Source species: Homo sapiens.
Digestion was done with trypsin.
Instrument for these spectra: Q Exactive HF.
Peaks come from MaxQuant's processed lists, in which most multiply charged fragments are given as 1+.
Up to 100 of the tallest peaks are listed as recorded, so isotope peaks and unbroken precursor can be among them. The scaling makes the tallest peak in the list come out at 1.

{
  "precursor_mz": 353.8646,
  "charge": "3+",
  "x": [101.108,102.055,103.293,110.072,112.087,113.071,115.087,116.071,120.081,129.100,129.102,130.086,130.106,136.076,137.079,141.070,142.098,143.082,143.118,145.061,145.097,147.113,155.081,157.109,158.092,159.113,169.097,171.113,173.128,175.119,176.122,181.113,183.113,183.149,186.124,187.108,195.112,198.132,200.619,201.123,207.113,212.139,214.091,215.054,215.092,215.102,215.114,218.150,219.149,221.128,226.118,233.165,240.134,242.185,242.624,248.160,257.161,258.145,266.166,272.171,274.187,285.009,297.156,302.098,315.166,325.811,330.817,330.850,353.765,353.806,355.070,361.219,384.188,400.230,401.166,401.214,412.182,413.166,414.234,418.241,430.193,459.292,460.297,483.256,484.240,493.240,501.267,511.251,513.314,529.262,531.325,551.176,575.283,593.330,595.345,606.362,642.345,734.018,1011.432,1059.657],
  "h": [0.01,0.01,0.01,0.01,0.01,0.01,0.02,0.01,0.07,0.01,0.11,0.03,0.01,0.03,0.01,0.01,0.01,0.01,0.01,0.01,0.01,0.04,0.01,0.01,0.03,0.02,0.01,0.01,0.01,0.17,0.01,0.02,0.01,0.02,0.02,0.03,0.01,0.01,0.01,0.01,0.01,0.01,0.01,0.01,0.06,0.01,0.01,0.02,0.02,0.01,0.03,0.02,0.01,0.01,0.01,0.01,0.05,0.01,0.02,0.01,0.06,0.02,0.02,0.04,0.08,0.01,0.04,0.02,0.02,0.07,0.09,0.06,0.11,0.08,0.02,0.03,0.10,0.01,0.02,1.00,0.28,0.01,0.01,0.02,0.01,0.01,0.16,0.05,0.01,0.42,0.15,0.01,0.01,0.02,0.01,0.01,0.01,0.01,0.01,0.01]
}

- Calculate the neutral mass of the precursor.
  By the relation M = (m/z − 1.00728) × 3, M is 1058.572 Da.

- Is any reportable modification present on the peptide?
  No modifications to list.

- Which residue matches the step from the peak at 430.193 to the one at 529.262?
  For a gap of 99.069, the match is valine (V), with residue mass 99.068.

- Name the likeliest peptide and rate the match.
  {"KGEDVLGSVR": 0.99}

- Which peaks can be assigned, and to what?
  175.12: y1
274.19: y2
361.22: y3
181.11: y3 2+
418.24: y4
531.33: y5
266.17: y5 2+
186.12: b2
315.17: b3
430.19: b4
529.26: b5
642.35: b6
157.11: y1-H2O
158.09: y1-NH3
257.16: y2-NH3
400.23: y4-H2O
401.21: y4-NH3
200.62: y4-H2O 2+
513.31: y5-H2O
169.10: b2-NH3
297.16: b3-H2O
412.18: b4-H2O
413.17: b4-NH3
511.25: b5-H2O
101.11: a1
501.27: a5
143.12: internal-LG-CO
145.06: internal-GS
159.11: internal-SV-CO
171.11: internal-LG
187.11: internal-SV
215.10: internal-DV
240.13: internal-LGS-H2O
258.15: internal-LGS
302.10: internal-GED
401.17: internal-GEDV
102.06: imm. E
112.09: imm. R-NH3
176.12: y1 isotope

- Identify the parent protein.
  Methionine--tRNA ligase, cytoplasmic (MARS1, P56192), residues 109 to 118.